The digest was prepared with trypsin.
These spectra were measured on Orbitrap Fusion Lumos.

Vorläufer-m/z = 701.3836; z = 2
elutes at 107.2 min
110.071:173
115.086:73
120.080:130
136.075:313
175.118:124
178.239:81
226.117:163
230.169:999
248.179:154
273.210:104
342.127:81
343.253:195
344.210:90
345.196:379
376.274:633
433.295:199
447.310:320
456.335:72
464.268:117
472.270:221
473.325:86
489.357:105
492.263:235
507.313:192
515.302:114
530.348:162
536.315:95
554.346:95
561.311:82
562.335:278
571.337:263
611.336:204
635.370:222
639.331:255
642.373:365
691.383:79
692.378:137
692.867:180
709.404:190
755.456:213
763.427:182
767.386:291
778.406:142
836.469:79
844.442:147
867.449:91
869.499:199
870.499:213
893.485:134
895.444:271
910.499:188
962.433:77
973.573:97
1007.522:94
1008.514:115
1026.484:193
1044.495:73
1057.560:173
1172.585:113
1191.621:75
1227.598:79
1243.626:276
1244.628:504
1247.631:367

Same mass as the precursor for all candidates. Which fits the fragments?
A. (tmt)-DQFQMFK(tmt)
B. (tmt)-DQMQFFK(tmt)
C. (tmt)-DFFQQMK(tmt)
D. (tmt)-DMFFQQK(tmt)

C, i.e. (tmt)-DFFQQMK(tmt). Compare the matched b and y ions: 4 for A, 4 for B, 12 for C and 4 for D.

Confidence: high
Marked peaks: intact tag (230.169), y1 (376.274), b1 (345.196), b4 (767.386), b5 (895.444), b3 (639.331), b2 (492.263), y3 (635.370), a3 (611.336), b6 (1026.484), y2 (507.313), y5 (910.499), y4 (763.427), p-NH3²⁺ (692.867), y6 (1057.560), p-H2O²⁺ (692.378), imm(F) (120.080), a2 (464.268), a5 (867.449)